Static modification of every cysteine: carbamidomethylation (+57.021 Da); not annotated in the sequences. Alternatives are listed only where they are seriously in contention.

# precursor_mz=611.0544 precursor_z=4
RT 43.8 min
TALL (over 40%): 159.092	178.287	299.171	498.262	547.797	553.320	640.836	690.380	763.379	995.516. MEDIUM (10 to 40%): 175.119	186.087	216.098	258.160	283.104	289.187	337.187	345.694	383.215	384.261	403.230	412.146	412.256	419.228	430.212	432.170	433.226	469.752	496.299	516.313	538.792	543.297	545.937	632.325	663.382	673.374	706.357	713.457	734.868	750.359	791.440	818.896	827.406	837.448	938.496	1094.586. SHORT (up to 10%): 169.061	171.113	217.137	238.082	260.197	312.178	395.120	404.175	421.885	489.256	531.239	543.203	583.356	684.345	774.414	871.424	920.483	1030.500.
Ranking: {"IGQLMGTSQGGMWVGTFHGLAHR": "very strong, 99%"}
Monoisotopic mass: 2440.1892 Da
Precursor error: -0.3 ppm
Bond coverage: 19 of 22
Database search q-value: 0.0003
Source protein: DNA helicase II (uvrD, P03018)
Residues: 74-96
Species: Escherichia coli
Precursor neutral mass: 2440.188 Da
Order taken from the database: I1-G2, G6-S8
Peak annotations: 175.119 [y1], 312.178 [y2], 383.215 [y3], 496.299 [y4], 553.320 [y5], 690.380 [y6], 345.694 [y6++], 837.448 [y7], 419.228 [y7++], 938.496 [y8], 469.752 [y8++], 995.516 [y9], 498.262 [y9++], 1094.586 [y10], 547.797 [y10++], 640.836 [y11++], 706.357 [y12++], 734.868 [y13++], 763.379 [y14++], 827.406 [y15++], 171.113 [b2], 299.171 [b3], 412.256 [b4], 543.297 [b5], 1030.500 [b11], 920.483 [y8-H2O], 489.256 [y9-H2O++], 538.792 [y10-H2O++], 632.325 [y11-NH3++], 818.896 [y15-NH3++], 684.345 [b7-NH3], 384.261 [a4], 186.087 [internal GQ], 216.098 [internal SQ], 430.212 [internal GQLM], 432.170 [internal GGMW], 159.092 [imm. W]

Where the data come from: Material from Escherichia coli was analysed. Sample details: run type: fraction series; strain: K12; material: affinity pull-down eluate from cell lysate; genotype: SPA-tagged yacL; treatment: anti-FLAG pull-down, bait YacL; extract: sulfo-SDA crosslinked tryptic peptides, peptide size exclusion fraction; fraction: SEC fraction 08. Protease used: trypsin. The mass spectrometer was Orbitrap Fusion Lumos.